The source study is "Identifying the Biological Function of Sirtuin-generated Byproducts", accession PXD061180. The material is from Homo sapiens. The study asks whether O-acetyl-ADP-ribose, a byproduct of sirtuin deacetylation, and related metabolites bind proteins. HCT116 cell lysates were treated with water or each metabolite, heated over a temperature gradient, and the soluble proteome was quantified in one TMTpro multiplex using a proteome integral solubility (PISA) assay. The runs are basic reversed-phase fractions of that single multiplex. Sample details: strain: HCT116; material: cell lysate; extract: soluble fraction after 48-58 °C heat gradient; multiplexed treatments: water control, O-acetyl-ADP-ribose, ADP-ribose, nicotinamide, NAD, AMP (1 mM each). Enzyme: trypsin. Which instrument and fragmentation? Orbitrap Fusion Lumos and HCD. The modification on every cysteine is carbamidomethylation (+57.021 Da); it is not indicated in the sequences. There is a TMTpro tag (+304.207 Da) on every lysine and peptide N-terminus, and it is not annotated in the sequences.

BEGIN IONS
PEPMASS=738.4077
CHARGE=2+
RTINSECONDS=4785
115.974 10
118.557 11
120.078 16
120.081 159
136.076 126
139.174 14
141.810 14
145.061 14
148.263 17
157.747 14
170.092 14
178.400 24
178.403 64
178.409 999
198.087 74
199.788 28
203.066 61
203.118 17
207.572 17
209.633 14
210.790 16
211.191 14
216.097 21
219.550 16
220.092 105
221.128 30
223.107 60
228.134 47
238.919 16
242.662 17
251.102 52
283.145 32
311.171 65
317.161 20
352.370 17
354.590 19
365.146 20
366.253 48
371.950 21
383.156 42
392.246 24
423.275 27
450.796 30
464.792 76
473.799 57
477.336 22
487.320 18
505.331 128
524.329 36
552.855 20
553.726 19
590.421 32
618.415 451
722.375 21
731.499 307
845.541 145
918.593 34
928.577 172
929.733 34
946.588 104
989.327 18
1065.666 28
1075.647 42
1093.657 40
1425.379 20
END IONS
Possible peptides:
1. SLIINTFYSN - confident, 99%
Elemental formula: C62[13C]7H107N13[15N]2O20; Monoisotopic mass: 1474.7992 Da; Mass error: +1.1 ppm; Bond coverage: 8 of 9; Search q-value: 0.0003; Specificity: one end was not made by the enzyme
Assignments:
  220.092 y2
  383.156 y3
  392.246 b1
  505.331 b2
  618.415 b3
  731.499 b4
  845.541 b5
  946.588 b6
  1093.657 b7
  203.066 y2-NH3
  365.146 y3-H2O
  487.320 b2-H2O
  928.577 b6-H2O
  1075.647 b7-H2O
  477.336 a2
  590.421 a3
  918.593 a6
  1065.666 a7
  198.087 internal-NT-H2O
  216.097 internal-NT
  223.107 internal-YS-CO
  228.134 internal-IN
  251.102 internal-YS
  120.081 immonium F
  136.076 immonium Y